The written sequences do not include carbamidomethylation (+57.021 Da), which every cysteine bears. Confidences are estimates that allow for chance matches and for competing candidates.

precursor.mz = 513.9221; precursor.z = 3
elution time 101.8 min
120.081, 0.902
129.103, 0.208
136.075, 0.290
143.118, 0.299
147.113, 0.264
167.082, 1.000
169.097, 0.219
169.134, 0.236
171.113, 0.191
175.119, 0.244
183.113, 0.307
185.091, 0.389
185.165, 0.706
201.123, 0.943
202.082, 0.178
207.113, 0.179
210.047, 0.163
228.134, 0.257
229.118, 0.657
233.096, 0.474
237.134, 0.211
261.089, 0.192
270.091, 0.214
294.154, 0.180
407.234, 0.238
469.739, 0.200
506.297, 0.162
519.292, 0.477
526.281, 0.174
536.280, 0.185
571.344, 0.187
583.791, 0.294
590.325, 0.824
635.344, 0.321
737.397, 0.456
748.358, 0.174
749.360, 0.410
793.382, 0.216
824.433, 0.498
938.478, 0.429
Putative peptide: EMLDLNSFASERK, confident
PTMs: none
Molecular formula: C65H106N18O23S
Calculated monoisotopic mass: 1538.7399 Da
Intensity explained: 38%
Source protein: PAT complex subunit CCDC47 (ccdc-47, Q23382)
Organism: Caenorhabditis elegans
Order taken from the database: E1-M2, S10-R12
Peak annotations:
immonium F 120.081
y1-18 129.103
y1 147.113
a2 233.096
b2 261.089
y8^2+ 469.739
y4 519.292
y9^2+ 526.281
y10^2+ 583.791
y5 590.325
y6 737.397
y7 824.433
y8 938.478

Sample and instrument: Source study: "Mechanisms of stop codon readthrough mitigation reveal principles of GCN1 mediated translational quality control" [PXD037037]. The study's record names Caenorhabditis elegans and Homo sapiens. The proteins were cleaved with trypsin. The measurements used Q Exactive HF as the mass spectrometer and HCD for fragmentation.